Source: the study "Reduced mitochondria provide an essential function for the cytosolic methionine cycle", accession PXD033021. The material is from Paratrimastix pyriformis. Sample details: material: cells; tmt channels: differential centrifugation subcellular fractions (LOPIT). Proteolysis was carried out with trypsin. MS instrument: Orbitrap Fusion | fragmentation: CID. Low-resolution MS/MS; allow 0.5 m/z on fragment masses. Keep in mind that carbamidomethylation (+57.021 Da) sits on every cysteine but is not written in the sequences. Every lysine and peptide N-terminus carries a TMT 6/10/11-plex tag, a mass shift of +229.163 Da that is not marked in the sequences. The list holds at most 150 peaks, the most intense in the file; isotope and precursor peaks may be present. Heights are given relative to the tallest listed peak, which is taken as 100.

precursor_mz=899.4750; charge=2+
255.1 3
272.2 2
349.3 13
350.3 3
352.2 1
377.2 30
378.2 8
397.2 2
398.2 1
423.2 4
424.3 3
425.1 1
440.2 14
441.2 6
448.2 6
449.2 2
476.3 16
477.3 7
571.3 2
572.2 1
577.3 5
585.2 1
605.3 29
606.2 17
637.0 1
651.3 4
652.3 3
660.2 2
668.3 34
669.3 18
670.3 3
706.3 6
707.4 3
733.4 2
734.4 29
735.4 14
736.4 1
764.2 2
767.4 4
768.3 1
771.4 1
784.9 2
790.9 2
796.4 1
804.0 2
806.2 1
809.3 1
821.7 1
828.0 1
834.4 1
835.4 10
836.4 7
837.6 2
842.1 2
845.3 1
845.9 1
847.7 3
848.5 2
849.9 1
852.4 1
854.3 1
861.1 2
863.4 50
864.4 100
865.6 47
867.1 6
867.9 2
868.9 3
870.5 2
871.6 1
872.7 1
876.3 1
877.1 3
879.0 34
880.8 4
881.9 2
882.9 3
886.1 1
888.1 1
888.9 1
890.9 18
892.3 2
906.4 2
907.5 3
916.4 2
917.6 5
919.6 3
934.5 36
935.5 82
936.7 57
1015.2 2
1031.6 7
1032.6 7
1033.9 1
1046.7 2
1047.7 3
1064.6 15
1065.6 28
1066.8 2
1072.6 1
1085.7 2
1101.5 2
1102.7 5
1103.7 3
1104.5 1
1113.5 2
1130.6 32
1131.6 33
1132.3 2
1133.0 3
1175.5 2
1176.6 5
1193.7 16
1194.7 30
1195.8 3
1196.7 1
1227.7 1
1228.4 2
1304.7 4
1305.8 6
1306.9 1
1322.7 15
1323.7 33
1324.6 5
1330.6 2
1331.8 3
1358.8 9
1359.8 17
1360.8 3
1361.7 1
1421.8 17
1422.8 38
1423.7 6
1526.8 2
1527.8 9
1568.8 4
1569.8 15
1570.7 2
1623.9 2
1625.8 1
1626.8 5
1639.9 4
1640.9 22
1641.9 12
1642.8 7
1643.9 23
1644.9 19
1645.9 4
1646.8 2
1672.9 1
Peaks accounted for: 272.2 y2, 440.2 y4, 571.3 y5, 668.3 y6, 767.4 y7, 864.4 y8, 935.5 y9, 1064.6 y10, 1193.7 y11, 1322.7 y12, 1421.8 y13, 377.2 b1, 476.3 b2, 605.3 b3, 734.4 b4, 863.4 b5, 934.5 b6, 1031.6 b7, 1130.6 b8, 1358.8 b10, 1623.9 b13, 255.1 y2-NH3, 423.2 y4-NH3, 651.3 y6-NH3, 1175.5 y11-H2O, 1176.6 y11-NH3, 349.3 a1, 448.2 a2, 577.3 a3, 706.3 a4, 835.4 a5, 906.4 a6, 378.2 b1 M+1, 669.3 y6 M+1, 735.4 b4 M+1, 768.3 y7 M+1, 865.6 y8 M+1
Putative peptide: FVEEEAPVPMPAPR [99%]
Precursor error: +1.1 ppm
Matched intensity: 52%
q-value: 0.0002
Taxon: Paratrimastix pyriformis
Observed mass: 1796.935 Da
Order not fixed by the main ion series: P11-A12